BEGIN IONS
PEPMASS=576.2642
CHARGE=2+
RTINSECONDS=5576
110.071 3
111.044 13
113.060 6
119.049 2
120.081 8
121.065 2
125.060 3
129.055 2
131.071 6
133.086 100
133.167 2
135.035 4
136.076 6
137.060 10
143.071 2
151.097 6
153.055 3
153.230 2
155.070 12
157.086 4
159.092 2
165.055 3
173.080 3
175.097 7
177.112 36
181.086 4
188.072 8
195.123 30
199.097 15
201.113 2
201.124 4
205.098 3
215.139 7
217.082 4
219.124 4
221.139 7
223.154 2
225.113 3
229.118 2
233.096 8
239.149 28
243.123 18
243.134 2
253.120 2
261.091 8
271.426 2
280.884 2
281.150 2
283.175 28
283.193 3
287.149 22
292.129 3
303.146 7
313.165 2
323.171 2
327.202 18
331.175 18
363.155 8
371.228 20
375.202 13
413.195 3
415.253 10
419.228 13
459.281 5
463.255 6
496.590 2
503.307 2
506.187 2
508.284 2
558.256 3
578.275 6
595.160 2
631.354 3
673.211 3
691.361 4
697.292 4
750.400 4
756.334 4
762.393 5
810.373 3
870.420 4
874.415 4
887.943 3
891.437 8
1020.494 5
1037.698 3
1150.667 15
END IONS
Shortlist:
1. MEEALFQHF: 0.90
Modified residues: none
Molecular formula: C53H74N12O15S
Error: +1.8 ppm
From protein: Sp110 nuclear body protein (SP110, Q9HB58)
Organism: Homo sapiens
Order not shown by the fragments: F6-Q7, H8-F9
What each peak is: 303.146 y2, 578.275 y4, 691.361 y5, 762.393 y6, 891.437 y7, 1020.494 y8, 261.091 b2, 413.195 y3-H2O, 874.415 y7-NH3, 233.096 a2, 110.071 immonium H, 120.081 immonium F

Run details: Organism: Homo sapiens. Conditions of this sample: material: primary tumor tissue (large intestine); clinical group: colorectal adenocarcinoma; extract: HLA class I peptides (W6/32 immunoprecipitation). Which protease was used? None; the peptides were measured undigested. MS used: Orbitrap Ascend.